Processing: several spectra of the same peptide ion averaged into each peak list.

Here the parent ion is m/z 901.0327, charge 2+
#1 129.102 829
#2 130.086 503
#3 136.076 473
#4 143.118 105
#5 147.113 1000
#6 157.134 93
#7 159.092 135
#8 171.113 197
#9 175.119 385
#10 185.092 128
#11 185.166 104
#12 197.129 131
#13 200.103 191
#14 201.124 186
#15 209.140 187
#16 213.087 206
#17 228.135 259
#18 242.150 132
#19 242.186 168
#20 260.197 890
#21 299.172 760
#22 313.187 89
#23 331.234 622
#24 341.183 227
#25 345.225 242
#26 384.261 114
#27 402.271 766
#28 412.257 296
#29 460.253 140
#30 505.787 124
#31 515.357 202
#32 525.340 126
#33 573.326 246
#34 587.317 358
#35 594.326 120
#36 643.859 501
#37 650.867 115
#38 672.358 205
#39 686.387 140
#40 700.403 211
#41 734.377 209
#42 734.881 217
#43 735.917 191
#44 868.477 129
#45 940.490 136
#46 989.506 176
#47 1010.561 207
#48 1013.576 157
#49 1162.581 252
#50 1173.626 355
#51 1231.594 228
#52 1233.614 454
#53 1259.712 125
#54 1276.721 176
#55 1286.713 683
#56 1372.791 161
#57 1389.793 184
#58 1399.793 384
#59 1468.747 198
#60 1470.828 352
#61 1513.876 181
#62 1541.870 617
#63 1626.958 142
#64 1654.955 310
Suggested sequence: VAQIIAEREYLIAALK - 99%
Modifications: none
Theoretical neutral mass: 1800.0509 Da
Share of listed intensity explained: 68%
Order taken from the database: V1-A2, A6-E9
Peaks accounted for:
  147.113 y1
  260.197 y2
  331.234 y3
  402.271 y4
  515.357 y5
  1276.721 y11
  171.113 b2
  299.172 b3
  412.257 b4
  525.340 b5
  1010.561 b9
  505.787 b9^2
  1173.626 b10
  587.317 b10^2
  1286.713 b11
  643.859 b11^2
  1399.793 b12
  700.403 b12^2
  1470.828 b13
  735.917 b13^2
  1541.870 b14
  1654.955 b15
  129.102 y1-18
  130.086 y1-17
  242.186 y2-18
  384.261 y4-18
  1372.791 y12-17
  143.118 a2
  1513.876 a14
  1626.958 a15
  200.103 int. AQ
  242.150 int. QI
  313.187 int. AQI
  136.076 Imm-Y

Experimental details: Sample source (organism): Escherichia coli. Precursor fragmentation: HCD.